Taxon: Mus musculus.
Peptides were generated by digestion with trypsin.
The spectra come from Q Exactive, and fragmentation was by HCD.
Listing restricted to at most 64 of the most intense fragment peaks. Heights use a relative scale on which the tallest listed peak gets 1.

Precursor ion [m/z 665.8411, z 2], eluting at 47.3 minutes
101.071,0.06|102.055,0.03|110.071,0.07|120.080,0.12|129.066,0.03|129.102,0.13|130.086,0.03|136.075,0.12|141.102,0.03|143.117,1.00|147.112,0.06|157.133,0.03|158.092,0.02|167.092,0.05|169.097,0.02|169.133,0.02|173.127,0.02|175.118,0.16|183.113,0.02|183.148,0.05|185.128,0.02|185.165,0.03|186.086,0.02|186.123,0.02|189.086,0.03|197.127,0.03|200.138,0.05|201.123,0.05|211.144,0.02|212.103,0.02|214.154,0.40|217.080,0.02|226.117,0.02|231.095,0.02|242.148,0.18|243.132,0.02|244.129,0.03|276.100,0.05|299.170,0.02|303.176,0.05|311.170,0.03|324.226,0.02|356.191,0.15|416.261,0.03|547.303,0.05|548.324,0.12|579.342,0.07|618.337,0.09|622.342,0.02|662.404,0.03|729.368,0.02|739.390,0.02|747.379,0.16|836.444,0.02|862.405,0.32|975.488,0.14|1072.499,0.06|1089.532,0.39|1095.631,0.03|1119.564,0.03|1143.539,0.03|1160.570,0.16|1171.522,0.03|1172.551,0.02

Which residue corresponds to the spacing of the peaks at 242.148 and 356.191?
The spacing comes out at 114.043. That corresponds to asparagine (N), residue mass 114.043.

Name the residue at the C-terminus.
Arginine [R].

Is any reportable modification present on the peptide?
Yes, the peptide bears carbamidomethylation on the N-terminus.

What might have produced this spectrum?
{"[+57.0215]-LANIDEAMLQR": "high"}

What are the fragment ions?
175.118 = y1, 303.176 = y2, 416.261 = y3, 547.303 = y4, 618.337 = y5, 747.379 = y6, 862.405 = y7, 975.488 = y8, 1089.532 = y9, 1160.570 = y10, 242.148 = b2, 356.191 = b3, 158.092 = y1-NH3, 729.368 = y6-H2O, 1072.499 = y9-NH3, 1143.539 = y10-NH3, 143.117 = a1, 214.154 = a2, 186.086 = internal AN, 299.170 = internal ANI, 101.071 = imm(Q), 102.055 = imm(E)

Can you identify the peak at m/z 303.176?
The ion at m/z 303.176 is y2, corresponding to the last 2 residues (QR), charge 1+.

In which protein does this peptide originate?
Arginine--tRNA ligase, cytoplasmic (Rars1, Q9D0I9), residues 547 to 557.

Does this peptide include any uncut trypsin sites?
Zero missed sites.